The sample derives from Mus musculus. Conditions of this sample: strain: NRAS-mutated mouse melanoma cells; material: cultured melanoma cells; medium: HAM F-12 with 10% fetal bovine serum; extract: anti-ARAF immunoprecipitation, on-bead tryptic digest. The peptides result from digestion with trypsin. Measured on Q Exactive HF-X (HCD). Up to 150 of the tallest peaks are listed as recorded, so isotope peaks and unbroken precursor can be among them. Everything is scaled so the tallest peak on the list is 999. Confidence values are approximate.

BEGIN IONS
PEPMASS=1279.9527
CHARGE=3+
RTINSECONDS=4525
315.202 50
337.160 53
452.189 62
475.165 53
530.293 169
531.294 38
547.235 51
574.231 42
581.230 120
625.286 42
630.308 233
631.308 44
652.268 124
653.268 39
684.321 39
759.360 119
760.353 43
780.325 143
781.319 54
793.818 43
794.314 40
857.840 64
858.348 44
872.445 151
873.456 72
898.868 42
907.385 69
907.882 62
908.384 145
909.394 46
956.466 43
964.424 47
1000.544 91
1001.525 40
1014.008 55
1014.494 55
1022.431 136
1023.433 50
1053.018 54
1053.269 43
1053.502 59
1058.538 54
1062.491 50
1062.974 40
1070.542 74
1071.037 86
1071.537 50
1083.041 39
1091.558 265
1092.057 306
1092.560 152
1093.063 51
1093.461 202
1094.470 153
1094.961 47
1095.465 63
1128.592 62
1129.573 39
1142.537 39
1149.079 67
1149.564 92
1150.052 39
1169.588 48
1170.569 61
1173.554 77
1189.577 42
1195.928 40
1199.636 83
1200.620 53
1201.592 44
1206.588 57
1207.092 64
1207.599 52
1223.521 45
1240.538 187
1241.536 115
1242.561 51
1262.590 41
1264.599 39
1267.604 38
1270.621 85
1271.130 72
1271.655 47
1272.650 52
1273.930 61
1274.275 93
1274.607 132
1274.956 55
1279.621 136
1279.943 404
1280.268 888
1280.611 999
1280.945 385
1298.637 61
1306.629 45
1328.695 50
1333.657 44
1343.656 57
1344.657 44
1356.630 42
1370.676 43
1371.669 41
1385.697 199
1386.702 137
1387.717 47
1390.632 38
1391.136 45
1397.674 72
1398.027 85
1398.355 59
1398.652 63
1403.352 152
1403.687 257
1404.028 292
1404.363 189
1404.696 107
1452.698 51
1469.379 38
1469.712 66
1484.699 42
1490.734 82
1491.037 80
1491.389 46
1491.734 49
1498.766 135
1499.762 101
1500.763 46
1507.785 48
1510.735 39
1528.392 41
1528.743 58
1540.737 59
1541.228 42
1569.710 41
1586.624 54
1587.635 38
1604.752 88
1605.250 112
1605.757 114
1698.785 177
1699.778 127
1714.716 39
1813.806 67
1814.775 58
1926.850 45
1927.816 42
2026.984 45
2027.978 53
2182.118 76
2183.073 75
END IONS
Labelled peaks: 630.308 y5, 759.360 y6, 872.445 y7, 1058.538 y9, 1173.554 y10, 1272.650 y11, 1343.656 y12, 1070.542 y19++, 1170.569 y21++, 1270.621 y23++, 1169.588 b10, 1298.637 b11, 1569.710 b14, 1698.785 b15, 1062.491 b19++, 1390.632 b25++, 1604.752 b29++, 1053.502 b19-H2O++, 1273.930 p-H2O+++, 1279.943 p+++, 684.321 PKAEEE internal, 631.308 y5 iso1, 873.456 y7 iso1, 1071.037 y19++ iso1, 1071.537 y19++ iso2, 1271.130 y23++ iso1, 1274.275 p-H2O+++ iso1, 1274.607 p-H2O+++ iso2, 1280.268 p+++ iso1, 1280.611 p+++ iso2, 1280.945 p+++ iso3, 1344.657 y12 iso1, 1391.136 b25++ iso1, 1605.250 b29++ iso1, 1605.757 b29++ iso2, 1699.778 b15 iso1
Putative IDs: {"EQTRTPDEVLEAEAEPKAEEELAVDSVLEPEQEK": 0.90}
Monoisotopic mass: 3836.8327 Da
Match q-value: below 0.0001
Taxon: Mus musculus
Stretches of unproven order: E1-L10, A12-E13, P16-E19, E20-L22, S26-V27, P30-K34